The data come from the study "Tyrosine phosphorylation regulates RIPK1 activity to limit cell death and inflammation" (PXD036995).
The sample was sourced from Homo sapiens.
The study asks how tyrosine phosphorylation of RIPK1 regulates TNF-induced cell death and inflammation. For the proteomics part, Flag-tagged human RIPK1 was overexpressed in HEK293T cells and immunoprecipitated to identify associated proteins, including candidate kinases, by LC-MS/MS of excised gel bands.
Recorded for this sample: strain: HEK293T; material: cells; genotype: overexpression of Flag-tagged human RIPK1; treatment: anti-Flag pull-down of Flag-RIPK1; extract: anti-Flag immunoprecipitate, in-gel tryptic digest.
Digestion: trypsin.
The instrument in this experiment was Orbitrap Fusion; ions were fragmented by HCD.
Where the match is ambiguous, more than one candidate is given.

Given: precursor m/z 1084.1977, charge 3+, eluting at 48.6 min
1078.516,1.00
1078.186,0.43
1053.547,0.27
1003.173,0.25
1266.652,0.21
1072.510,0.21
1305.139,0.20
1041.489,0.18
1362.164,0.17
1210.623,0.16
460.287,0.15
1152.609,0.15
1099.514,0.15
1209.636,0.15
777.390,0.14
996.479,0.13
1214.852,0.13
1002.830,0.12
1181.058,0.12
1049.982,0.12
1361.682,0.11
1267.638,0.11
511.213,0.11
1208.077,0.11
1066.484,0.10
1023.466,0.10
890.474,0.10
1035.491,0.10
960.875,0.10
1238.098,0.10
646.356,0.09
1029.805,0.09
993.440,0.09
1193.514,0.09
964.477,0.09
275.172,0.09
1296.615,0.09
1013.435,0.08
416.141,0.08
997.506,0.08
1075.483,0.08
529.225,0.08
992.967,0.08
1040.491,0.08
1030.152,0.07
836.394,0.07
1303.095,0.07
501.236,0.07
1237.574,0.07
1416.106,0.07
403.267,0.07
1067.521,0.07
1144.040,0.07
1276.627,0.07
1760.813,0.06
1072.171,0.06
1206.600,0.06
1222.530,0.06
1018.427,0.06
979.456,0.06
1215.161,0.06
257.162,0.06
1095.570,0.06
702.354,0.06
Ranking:
- EDGNILGHKLEYNYNSHNVYIMADK[Carbamidomethyl]QK	70%
Precursor neutral mass: 3249.571 Da
Identified fragments: [(1078.516, "precursor-NH3³⁺"), (1078.186, "precursor-H2O³⁺"), (1053.547, "y8"), (1003.173, "y25³⁺ 13C"), (1266.652, "y10"), (1305.139, "y21²⁺"), (1041.489, "b18-NH3²⁺"), (460.287, "y3"), (1152.609, "y9"), (1099.514, "b19²⁺"), (777.390, "y6"), (1002.830, "y25³⁺"), (1181.058, "b20²⁺"), (1049.982, "b18²⁺"), (1361.682, "y22²⁺"), (1267.638, "y20-H2O²⁺"), (511.213, "b5-H2O"), (1208.077, "y19²⁺"), (890.474, "y7"), (646.356, "y5"), (964.477, "b9"), (275.172, "y2"), (1296.615, "y21-NH3²⁺"), (416.141, "b4"), (529.225, "b5"), (992.967, "b17²⁺"), (836.394, "b8"), (1303.095, "b22²⁺"), (1237.574, "b21²⁺"), (1144.040, "y18²⁺"), (1276.627, "y20²⁺"), (1760.813, "b15"), (1206.600, "b11"), (257.162, "y2-H2O"), (702.354, "y11²⁺")]